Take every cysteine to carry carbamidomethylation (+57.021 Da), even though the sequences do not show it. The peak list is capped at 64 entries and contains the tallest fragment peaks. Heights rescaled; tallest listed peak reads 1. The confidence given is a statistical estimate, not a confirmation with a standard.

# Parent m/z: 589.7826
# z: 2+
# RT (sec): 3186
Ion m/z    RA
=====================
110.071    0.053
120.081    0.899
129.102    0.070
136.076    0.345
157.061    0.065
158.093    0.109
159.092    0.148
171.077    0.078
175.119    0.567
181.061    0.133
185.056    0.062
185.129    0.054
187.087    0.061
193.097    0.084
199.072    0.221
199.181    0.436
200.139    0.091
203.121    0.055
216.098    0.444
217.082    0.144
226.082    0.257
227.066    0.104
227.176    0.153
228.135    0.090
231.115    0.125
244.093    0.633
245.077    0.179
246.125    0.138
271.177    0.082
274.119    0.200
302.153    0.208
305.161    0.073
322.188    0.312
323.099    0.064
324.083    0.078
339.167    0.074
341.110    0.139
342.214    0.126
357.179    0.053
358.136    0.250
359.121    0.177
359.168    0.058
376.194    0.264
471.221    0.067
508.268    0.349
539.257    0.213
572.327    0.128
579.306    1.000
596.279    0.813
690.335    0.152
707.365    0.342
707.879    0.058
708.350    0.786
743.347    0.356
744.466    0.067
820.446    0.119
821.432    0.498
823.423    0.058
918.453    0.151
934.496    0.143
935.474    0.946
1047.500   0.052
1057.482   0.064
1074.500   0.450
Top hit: NENLQ(deam)AWFR
Confidence in the match: secure, 99%
Modifications: deamidation on Q5 | Chemical formula: C53H75N15O16 | Error: -0.8 ppm | Bond coverage: 7 of 8 | Protein's organism: Homo sapiens | Observed mass: 1177.551 Da | Order not shown by the fragments: N1-E2
Peak annotations: 120.08 immonium F | 158.09 y1-NH3 | 159.09 immonium W | 175.12 y1 | 200.14 NL-CO internal | 216.10 a2 | 226.08 b2-H2O | 227.07 b2-NH3 | 228.14 NL internal | 244.09 b2 | 305.16 y2-NH3 | 322.19 y2 | 339.17 ENL-H2O internal | 341.11 b3-NH3 | 357.18 ENL internal | 358.14 b3 | 471.22 b4 | 508.27 y3 | 579.31 y4 | 708.35 y5 | 821.43 y6 | 918.45 y7-NH3 | 935.47 y7 | 1047.50 y8-NH3

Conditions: The sample is from Homo sapiens. Protein digestion was performed with trypsin. The technique used to fragment the peptides was HCD.